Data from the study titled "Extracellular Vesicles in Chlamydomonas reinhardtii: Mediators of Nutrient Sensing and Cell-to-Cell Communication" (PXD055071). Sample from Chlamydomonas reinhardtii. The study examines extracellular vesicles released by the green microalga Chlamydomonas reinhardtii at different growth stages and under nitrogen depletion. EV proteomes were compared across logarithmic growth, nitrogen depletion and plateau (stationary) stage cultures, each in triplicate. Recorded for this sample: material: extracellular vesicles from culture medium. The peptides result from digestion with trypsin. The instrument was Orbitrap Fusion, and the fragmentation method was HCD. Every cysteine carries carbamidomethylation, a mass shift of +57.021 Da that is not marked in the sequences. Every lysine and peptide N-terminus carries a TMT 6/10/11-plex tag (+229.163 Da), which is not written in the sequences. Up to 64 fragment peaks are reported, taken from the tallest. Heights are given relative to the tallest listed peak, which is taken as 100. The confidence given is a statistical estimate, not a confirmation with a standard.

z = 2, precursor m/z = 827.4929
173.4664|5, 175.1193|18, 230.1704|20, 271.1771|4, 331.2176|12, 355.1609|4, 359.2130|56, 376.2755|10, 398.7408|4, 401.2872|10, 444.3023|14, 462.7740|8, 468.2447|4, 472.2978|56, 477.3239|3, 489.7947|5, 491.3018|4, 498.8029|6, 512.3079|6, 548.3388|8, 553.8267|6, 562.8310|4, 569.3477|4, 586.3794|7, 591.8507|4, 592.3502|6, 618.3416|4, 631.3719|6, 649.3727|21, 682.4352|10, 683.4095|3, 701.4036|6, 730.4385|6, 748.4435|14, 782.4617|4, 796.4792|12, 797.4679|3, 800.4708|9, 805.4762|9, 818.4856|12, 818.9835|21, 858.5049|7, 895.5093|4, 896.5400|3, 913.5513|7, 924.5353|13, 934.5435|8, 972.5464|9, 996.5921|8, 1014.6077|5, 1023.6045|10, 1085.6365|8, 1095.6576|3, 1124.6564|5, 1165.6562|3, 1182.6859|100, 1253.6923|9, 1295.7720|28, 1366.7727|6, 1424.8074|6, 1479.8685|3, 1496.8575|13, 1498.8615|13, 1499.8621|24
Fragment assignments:
y1	175.1193
y3	401.2872
y5	631.3719
y6	730.4385
y7	858.5049
y8	972.5464
y9	1085.6365
y10	1182.6859
y10++	591.8507
y11	1295.7720
b1	359.2130
b2	472.2978
b3	569.3477
b4	682.4352
b5	796.4792
b6	924.5353
b7	1023.6045
b8	1124.6564
b9	1253.6923
b10	1366.7727
b11	1479.8685
y2-NH3	271.1771
y10-NH3	1165.6562
a1	331.2176
a2	444.3023
a6	896.5400
precursor-H2O++	818.4856
precursor-NH3++	818.9835
cleaved tag	230.1704
Candidate: ELPLNQVTELLR (99%)
Precursor mass error: +2.9 ppm | Matched intensity: 65% | Species: Chlamydomonas reinhardtii